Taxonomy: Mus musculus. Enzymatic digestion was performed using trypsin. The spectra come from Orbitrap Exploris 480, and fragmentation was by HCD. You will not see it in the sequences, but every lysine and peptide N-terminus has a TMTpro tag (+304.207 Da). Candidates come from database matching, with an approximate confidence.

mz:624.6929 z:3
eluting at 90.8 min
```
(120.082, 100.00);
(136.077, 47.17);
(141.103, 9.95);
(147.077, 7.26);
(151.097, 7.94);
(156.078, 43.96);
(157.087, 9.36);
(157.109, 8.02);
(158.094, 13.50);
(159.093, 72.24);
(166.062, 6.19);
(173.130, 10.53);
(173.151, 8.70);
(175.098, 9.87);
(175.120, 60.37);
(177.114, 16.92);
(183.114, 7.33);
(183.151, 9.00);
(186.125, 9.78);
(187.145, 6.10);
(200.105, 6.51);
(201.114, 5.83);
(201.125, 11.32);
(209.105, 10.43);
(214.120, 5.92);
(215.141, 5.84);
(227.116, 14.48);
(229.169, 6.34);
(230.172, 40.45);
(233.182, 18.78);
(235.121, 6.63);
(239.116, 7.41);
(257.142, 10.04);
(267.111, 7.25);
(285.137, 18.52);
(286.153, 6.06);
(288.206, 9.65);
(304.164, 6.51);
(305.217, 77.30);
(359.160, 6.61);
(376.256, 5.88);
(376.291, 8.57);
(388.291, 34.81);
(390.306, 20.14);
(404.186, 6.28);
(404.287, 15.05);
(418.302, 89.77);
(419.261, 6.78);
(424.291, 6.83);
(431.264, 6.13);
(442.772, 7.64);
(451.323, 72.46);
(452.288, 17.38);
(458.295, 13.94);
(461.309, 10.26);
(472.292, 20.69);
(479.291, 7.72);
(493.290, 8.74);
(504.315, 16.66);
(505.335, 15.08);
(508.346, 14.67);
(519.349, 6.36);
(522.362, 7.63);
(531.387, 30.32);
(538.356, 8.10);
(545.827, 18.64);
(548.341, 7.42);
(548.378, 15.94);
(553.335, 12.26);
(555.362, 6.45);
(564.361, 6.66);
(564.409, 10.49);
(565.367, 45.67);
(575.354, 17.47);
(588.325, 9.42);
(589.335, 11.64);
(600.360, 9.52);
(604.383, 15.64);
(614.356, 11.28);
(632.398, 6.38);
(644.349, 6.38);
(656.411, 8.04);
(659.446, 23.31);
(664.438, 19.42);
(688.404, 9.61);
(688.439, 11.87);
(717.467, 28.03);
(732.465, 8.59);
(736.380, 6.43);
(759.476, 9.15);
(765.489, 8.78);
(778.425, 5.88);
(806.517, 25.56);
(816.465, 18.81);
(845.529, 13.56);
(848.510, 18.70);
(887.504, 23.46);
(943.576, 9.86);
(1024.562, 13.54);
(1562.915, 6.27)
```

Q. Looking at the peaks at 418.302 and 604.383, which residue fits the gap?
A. The interval measures 186.081 and matches tryptophan (W), residue mass 186.079.

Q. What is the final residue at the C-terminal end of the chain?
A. It is arginine (R).

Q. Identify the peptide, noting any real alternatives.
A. LWLMHAQVATIER
Assignment confidence: secure, 99%
Alternative assignments: n/a

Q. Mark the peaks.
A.
b1 418.302
intact tag 305.217
imm W 159.093
y1 175.120
b3 717.467
y8 887.504
a1 390.306
y7 816.465
b4 848.510
b2 604.383
y9 1024.562
y1-NH3 158.094
y5 589.335
y6 688.404
b5++ 493.290
y1-H2O 157.109
y2 304.164
y2-H2O 286.153